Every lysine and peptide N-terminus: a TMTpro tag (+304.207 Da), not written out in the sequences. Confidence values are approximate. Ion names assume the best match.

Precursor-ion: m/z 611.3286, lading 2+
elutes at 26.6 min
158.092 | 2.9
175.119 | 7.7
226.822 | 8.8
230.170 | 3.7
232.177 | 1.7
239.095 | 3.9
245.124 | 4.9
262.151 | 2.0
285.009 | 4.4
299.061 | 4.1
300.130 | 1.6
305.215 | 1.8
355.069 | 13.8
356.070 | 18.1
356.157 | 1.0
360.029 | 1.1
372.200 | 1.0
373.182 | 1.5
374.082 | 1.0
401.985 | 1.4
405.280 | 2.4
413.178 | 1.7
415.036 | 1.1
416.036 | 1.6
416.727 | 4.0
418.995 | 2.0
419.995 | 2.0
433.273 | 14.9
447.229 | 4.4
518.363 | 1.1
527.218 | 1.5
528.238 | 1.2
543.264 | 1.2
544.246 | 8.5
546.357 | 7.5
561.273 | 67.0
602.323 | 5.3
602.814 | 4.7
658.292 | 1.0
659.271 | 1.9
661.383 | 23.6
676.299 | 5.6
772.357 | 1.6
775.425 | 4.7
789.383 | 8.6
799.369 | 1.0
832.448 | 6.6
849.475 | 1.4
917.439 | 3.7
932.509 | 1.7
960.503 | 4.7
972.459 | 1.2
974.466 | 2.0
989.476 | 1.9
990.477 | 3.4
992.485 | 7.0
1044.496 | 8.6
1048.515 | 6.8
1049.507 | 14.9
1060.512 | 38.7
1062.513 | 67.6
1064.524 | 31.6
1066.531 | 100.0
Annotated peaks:
- y1, 175.12
- y2, 262.15
- y4, 447.23
- y5, 561.27
- y6, 676.30
- y7, 789.38
- b1, 433.27
- b2, 546.36
- b3, 661.38
- b4, 775.43
- b5, 832.45
- b6, 960.50
- y1-NH3, 158.09
- y2-NH3, 245.12
- y3-H2O, 372.20
- y3-NH3, 373.18
- y5-H2O, 543.26
- y5-NH3, 544.25
- y6-H2O, 658.29
- y6-NH3, 659.27
- y7-NH3, 772.36
- a1, 405.28
- a2, 518.36
- a6, 932.51
- parent-H2O^2, 602.32
- parent-NH3^2, 602.81
- int NGQ, 300.13
- tag ion, 305.22
Suggested sequence: QLDNGQSR
Conf.: firm, 99%
Formula: C43[13C]7H85N15[15N]2O18; Precursor mass error: -0.6 ppm; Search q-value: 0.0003; Residues whose order the peaks leave open: none

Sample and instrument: Digestion enzyme: trypsin. The mass spectrometer used for acquisition was Orbitrap Fusion Lumos.